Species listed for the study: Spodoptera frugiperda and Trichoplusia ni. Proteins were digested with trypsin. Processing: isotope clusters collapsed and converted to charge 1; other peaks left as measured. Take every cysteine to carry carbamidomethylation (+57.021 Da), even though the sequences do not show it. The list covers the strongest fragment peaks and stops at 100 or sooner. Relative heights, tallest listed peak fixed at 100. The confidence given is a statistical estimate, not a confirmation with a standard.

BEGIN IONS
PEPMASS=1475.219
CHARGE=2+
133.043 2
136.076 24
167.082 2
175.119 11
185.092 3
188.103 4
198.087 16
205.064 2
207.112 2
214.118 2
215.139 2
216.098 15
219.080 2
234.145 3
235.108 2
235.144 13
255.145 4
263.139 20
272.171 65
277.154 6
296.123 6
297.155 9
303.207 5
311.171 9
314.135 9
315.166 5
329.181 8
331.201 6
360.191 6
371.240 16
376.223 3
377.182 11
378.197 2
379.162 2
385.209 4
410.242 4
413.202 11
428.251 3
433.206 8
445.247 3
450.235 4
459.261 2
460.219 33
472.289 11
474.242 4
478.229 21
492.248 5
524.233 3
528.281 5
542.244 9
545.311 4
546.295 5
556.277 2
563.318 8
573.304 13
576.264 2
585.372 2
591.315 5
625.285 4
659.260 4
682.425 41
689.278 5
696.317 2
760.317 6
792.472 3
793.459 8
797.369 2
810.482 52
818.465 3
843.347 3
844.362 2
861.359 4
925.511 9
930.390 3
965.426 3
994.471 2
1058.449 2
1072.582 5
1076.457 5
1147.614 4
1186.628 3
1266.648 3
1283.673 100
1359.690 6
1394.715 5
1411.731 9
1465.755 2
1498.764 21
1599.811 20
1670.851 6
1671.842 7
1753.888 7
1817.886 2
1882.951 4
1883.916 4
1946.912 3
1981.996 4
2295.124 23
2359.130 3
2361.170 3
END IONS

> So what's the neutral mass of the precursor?
Multiplying (m/z − 1.00728) by 2 gives a neutral mass of 2948.423 Da.

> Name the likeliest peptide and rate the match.
YVNTLPSEVEM(+15.99)ATSQPNFDQPLTVPR
How sure: almost certain

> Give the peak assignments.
{"y_11+": 1283.673, "y_2+": 272.171, "y_7+": 810.482, "y_6+": 682.425, "b_4-H2O+": 460.219, "imm Y": 136.076, "y_21-CH4SO+": 2295.124, "y_13+": 1498.764, "b_4+": 478.229, "b_2+": 263.139, "y_14+": 1599.811, "y_3+": 371.240, "internal NT-H2O": 198.087, "internal NT": 216.098, "b_5-H2O+": 573.304, "a_2+": 235.144, "y_4+": 472.289, "b_3+": 377.182, "y_1+": 175.119, "internal PSEV": 413.202, "internal PSEVE": 542.244, "internal NTL-H2O": 311.171, "internal PSE": 314.135, "y_8+": 925.511, "y_12+": 1411.731, "internal VNT-H2O": 297.155, "a_5+": 563.318, "internal NTL": 329.181, "y_7-NH3+": 793.459, "y_15+ isotope": 1671.842, "y_16-CH4SO+": 1753.888, "y_15+": 1670.851, "internal PSE-H2O": 296.123, "y_9+": 1072.582, "y_12-NH3+": 1394.715, "internal VNT": 315.166, "internal PSEVEM(+15.99)": 689.278, "b_5+": 591.315, "y_18-CH4SO+": 1981.996, "internal NT-CO": 188.103, "y_2-NH3+": 255.145, "a_4+": 450.235, "y_11-NH3+": 1266.648, "y_7-H2O+": 792.472, "y_21+": 2359.130, "y_17+": 1946.912, "internal PS": 185.092, "internal VNTL": 428.251, "y_10+": 1186.628, "internal TL": 215.139, "internal VN": 214.118, "y_16+": 1817.886, "y_5+": 585.372, "internal PS-H2O": 167.082, "internal M(+15.99)A": 219.080}

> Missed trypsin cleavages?
The peptide contains none.